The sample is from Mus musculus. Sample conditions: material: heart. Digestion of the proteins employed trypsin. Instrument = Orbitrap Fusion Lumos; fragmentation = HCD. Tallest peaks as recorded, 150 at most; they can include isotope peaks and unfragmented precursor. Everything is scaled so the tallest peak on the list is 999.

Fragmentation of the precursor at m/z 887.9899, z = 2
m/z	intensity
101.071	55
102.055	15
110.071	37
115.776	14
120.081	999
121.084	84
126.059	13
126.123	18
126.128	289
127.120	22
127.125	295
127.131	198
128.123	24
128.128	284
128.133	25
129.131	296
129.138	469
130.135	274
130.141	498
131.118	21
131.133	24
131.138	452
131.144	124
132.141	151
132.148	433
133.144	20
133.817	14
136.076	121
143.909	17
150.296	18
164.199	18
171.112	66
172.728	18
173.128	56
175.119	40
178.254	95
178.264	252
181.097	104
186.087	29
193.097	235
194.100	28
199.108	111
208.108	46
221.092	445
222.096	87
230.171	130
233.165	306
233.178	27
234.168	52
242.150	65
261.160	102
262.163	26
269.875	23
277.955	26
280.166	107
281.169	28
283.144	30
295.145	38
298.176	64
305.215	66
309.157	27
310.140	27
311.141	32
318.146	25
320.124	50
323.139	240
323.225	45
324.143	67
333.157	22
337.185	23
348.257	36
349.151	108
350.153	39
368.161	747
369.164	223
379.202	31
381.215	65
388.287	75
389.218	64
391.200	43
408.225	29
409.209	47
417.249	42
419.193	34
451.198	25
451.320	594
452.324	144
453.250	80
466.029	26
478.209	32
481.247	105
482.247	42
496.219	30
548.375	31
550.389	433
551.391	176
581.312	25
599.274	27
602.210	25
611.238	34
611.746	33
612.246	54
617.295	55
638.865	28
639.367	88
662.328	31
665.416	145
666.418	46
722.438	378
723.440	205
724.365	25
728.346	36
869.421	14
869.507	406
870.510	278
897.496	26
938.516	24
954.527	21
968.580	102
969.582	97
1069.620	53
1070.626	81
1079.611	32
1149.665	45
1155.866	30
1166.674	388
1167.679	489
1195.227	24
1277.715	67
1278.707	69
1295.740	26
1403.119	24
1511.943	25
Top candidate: GYFIQPTVFGDVK(tmtpro) [0.99]
Formula: C79[13C]7H128N16[15N]2O22 | Cleavages seen: 11 of 12 | Source protein: Aldehyde dehydrogenase, mitochondrial (Aldh2, P47738) | Position in protein: 397-409 | Taxon: Mus musculus | Measured neutral mass: 1773.965 Da | Order not fixed by the main ion series: G1-Y2
Annotation: 101.071 Imm-Q | 120.081 Imm-F | 121.084 Imm-F isotope | 126.123 tag reporter | 126.128 tag reporter | 127.120 tag reporter | 127.125 tag reporter | 127.131 tag reporter | 128.123 tag reporter | 128.128 tag reporter | 128.133 tag reporter | 129.131 tag reporter | 129.138 tag reporter | 130.135 tag reporter | 130.141 tag reporter | 131.133 tag reporter | 131.138 tag reporter | 131.144 tag reporter | 132.141 tag reporter | 132.148 tag reporter | 133.144 tag reporter | 136.076 Imm-Y | 171.112 int(PT-CO) | 181.097 int(PT-H2O) | 193.097 a_2 | 194.100 a_2 isotope | 199.108 int(PT) | 221.092 b_2 | 222.096 b_2 isotope | 233.165 int(FI-CO) | 234.168 int(FI-CO) isotope | 242.150 int(IQ) | 261.160 int(FI) | 262.163 int(FI) isotope | 280.166 int(PTV-H2O) | 281.169 int(PTV-H2O) isotope | 283.144 int(YF-CO) | 298.176 int(PTV) | 305.215 intact tag | 311.141 int(YF) | 320.124 int(FGD) | 368.161 b_3 | 369.164 b_3 isotope | 389.218 int(FIQ) | 419.193 int(VFGD) | 451.320 y_1 | 452.324 y_1 isotope | 453.250 a_4 | 481.247 b_4 | 482.247 b_4 isotope | 550.389 y_2 | 551.391 y_2 isotope | 617.295 int(PTVFGD) | 638.865 y_9-H2O++ | 665.416 y_3 | 666.418 y_3 isotope | 722.438 y_4 | 723.440 y_4 isotope | 869.507 y_5 | 870.510 y_5 isotope | 968.580 y_6 | 969.582 y_6 isotope | 1069.620 y_7 | 1166.674 y_8 | 1167.679 y_8 isotope | 1277.715 y_9-NH3